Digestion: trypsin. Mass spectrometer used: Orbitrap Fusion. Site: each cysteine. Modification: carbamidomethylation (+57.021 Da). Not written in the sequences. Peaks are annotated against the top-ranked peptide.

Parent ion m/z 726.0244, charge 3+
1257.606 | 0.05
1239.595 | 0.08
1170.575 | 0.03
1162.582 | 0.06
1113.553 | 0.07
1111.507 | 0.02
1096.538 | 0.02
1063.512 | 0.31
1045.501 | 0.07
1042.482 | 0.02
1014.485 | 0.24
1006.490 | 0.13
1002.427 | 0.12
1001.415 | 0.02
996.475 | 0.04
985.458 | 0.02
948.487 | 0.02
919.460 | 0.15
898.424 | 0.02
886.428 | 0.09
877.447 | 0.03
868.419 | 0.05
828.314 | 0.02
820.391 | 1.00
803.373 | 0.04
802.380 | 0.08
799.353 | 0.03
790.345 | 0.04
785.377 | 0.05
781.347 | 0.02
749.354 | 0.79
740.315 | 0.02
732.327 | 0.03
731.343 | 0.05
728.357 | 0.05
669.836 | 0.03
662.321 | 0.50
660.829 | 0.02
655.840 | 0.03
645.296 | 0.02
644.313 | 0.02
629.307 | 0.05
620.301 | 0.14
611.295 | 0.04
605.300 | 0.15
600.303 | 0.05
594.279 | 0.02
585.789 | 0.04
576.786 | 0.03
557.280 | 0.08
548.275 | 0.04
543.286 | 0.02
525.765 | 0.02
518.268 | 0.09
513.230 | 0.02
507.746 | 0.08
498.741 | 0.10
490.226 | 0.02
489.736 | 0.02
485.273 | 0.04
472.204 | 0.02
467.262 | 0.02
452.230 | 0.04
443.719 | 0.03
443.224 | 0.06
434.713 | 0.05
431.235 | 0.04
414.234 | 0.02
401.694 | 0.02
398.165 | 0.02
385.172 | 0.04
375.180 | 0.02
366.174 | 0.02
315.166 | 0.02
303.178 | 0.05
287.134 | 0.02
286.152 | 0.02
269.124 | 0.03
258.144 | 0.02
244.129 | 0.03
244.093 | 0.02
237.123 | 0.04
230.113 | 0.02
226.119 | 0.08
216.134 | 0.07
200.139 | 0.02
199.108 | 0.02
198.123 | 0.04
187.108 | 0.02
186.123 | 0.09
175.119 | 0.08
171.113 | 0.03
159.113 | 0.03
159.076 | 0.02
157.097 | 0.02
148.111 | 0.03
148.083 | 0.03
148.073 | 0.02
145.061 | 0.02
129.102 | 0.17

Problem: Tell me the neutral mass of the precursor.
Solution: Taking the proton mass 1.00728 off the m/z and then multiplying by 3 gives 2175.051 Da.

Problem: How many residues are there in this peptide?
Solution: Its length is 22 residues.

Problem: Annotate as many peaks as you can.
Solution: {"y8": 820.391, "y7": 749.354, "y6": 662.321, "y11": 1063.512, "b10": 1014.485, "y5": 605.300, "y9": 919.460, "b13-H2O 2+": 620.301, "y10": 1006.490, "b10-H2O 2+": 498.741, "y4": 518.268, "b9": 886.428, "b13-H2O": 1239.595, "b10 2+": 507.746, "b11 2+": 557.280, "internal-VGS-H2O": 226.119, "y1": 175.119, "y8-H2O": 802.380, "b11": 1113.553, "b2": 216.134, "y11-H2O": 1045.501, "y12": 1162.582, "b13 2+": 629.307, "b7": 728.357, "b9-H2O": 868.419, "b13": 1257.606, "b6": 600.303, "b8": 785.377, "b9-H2O 2+": 434.713, "y2": 303.178, "y7-H2O": 731.343, "b10-H2O": 996.475, "y3": 431.235, "internal-PTAD": 385.172, "b11-H2O 2+": 548.275, "b12 2+": 585.789, "b2-H2O": 198.123, "b5": 485.273, "internal-VGS": 244.129, "b9 2+": 443.719, "y7-NH3": 732.327, "b14-H2O 2+": 669.836, "b12": 1170.575, "internal-VA": 171.113, "b12-H2O 2+": 576.786, "internal-QGT-H2O": 269.124, "internal-SV-CO": 159.113, "b4": 414.234, "internal-SV": 187.108, "internal-PTADQ": 513.230, "y6-H2O": 644.313, "internal-GT": 159.076, "y6-NH3": 645.296, "y7-H2O 2+": 366.174, "b2-NH3": 199.108, "internal-DQ": 244.093, "internal-QGT": 287.134, "b5-H2O": 467.262, "y8-H2O 2+": 401.694, "internal-GS": 145.061, "y7 2+": 375.180, "y2-NH3": 286.152, "internal-TQ": 230.113, "internal-SVA": 258.144, "b3 2+": 157.097, "internal-GSVA": 315.166}

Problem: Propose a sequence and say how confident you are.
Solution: {"KSPTADQGTQVGSVASGSSQQR": "99%"}

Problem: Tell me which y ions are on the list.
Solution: y1, y2, y3, y4, y5, y6, y7, y8, y9, y10, y11 and y12.

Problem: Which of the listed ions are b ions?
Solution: b2, b3, b4, b5, b6, b7, b8, b9, b10, b11, b12 and b13.

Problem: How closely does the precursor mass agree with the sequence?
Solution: Calculated m/z 726.0245 implies an error of -0.1 ppm.

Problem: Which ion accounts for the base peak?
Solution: m/z 820.391 is identified as y8, representing the last 8 residues (ASGSSQQR), charge 1+.